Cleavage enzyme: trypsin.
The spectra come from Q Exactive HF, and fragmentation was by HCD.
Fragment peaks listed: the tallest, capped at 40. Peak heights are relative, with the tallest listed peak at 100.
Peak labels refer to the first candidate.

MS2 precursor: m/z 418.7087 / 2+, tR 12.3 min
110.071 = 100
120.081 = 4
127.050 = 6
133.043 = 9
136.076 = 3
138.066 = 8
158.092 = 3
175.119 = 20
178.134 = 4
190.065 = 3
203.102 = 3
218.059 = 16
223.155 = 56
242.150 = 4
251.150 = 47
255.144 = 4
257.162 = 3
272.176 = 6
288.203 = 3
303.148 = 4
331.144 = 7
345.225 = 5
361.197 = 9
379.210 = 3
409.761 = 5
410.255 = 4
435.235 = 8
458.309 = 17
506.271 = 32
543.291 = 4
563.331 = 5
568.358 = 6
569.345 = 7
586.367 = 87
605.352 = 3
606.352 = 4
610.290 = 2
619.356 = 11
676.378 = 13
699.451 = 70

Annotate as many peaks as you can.
y1 +R	175.119
y3 +YP	435.235
y4 +A	506.271
y5 +I	619.356
y6 +G	676.378
b2 +C(+57.02)G	218.059
b3 +I	331.144
y1-NH3	158.092
y2-NH3	255.144
a1	133.043
a2	190.065
a3	303.148
internal GIA	242.150
imm(Y)	136.076

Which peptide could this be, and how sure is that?
#1 C(+57.02)GIAYPR (confidence 99%)

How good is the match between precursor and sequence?
Expected m/z 418.7078; deviation +2.1 ppm.

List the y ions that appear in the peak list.
y1, y3, y4, y5 and y6.

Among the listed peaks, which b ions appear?
b2 and b3.

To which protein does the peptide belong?
ubiquitinyl hydrolase 1 (F2P81_019841, A0A6A4S6D2), residues 4 to 10 (shared; other genes: 2).